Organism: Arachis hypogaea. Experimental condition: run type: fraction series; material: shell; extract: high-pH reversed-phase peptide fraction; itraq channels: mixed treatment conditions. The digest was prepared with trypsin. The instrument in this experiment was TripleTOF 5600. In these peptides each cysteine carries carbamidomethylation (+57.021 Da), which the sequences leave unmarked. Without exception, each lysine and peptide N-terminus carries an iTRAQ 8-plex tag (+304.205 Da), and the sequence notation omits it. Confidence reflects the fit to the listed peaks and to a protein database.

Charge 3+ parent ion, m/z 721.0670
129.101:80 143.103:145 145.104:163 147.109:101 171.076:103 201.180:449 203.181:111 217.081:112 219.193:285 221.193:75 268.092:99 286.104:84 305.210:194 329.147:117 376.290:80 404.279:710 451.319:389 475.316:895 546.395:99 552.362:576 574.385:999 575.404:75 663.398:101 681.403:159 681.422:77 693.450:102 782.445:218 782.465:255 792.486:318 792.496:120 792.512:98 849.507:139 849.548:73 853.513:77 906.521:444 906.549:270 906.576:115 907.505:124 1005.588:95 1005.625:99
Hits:
* VAVFAGGVDTSATETK (firm, 99%)
Elemental formula: C81[13C]14H157N23[15N]2O31
Theoretical neutral mass: 2160.1888 Da
Explained intensity: 59%
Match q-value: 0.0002
Taxon: Arachis hypogaea
Peak identities: b3 at 574.385, b2 at 475.316, b1 at 404.279, y2 at 552.362, y1 at 451.319, b7 at 906.549, y4 at 782.465, intact tag at 305.210, y3 at 681.403, b6 at 849.507, b5 at 792.496, DT internal at 217.081, y3-H2O at 663.398, a3 at 546.395, b8 at 1005.588, a1 at 376.290